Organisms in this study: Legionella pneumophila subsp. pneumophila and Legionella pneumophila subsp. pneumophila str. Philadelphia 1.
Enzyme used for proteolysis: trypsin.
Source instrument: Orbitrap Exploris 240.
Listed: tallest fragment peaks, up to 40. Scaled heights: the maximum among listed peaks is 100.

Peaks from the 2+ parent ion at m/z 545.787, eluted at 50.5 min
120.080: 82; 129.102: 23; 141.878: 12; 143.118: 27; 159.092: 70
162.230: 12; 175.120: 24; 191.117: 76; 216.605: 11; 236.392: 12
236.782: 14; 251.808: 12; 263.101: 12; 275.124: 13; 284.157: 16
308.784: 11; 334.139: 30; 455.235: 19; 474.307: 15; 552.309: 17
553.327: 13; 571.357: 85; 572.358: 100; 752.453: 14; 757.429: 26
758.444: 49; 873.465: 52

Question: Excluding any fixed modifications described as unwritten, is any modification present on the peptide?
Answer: Nope.

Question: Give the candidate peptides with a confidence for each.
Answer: AFDWPSVLR
Confidence: 98%
Could also be: -

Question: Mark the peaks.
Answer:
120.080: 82 Imm-F; 129.102: 23 ?; 141.878: 12 ?; 143.118: 27 ?; 159.092: 70 Imm-W
162.230: 12 ?; 175.120: 24 y1; 191.117: 76 a2; 216.605: 11 ?; 236.392: 12 ?
236.782: 14 ?; 251.808: 12 ?; 263.101: 12 internal FD; 275.124: 13 ?; 284.157: 16 ?
308.784: 11 ?; 334.139: 30 b3; 455.235: 19 ?; 474.307: 15 y4; 552.309: 17 ?
553.327: 13 ?; 571.357: 85 y5; 572.358: 100 ?; 752.453: 14 ?; 757.429: 26 y6
758.444: 49 ?; 873.465: 52 ?